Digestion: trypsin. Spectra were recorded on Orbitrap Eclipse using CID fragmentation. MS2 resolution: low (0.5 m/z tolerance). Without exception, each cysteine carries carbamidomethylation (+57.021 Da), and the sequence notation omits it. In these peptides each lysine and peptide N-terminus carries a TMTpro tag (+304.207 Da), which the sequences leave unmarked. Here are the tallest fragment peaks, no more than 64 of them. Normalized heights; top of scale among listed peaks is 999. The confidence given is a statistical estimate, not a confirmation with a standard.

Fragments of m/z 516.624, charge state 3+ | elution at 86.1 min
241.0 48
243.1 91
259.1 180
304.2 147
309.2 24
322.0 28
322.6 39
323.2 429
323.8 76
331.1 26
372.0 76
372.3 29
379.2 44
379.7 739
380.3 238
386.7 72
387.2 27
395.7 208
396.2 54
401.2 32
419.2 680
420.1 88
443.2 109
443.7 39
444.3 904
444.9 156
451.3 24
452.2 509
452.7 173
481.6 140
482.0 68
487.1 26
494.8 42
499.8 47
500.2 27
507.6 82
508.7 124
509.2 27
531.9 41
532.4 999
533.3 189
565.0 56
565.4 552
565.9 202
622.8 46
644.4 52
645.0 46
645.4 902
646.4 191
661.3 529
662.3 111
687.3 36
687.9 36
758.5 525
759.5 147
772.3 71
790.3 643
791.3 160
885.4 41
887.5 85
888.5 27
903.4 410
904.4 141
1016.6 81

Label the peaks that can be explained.
304.2 -> y2; 331.1 -> y5^2+; 379.7 -> b4^2+; 395.7 -> y6^2+; 401.2 -> y3-H2O; 419.2 -> y3; 420.1 -> y3 isotope; 443.2 -> y7-H2O^2+; 444.3 -> b5^2+; 452.2 -> y7^2+; 508.7 -> y8^2+ or b6^2+; 532.4 -> b2 or y4; 565.4 -> y9^2+ or b7^2+; 622.8 -> b8^2+; 645.4 -> b3; 646.4 -> b3 isotope; 661.3 -> y5; 662.3 -> y5 isotope; 758.5 -> b4; 759.5 -> b4 isotope; 772.3 -> y6-H2O; 790.3 -> y6; 791.3 -> y6 isotope; 887.5 -> b5; 888.5 -> b5 isotope; 903.4 -> y7; 904.4 -> y7 isotope; 1016.6 -> b6 or y8

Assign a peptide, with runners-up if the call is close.
* NLLLEELDER (0.99)

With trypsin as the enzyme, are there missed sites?
Zero.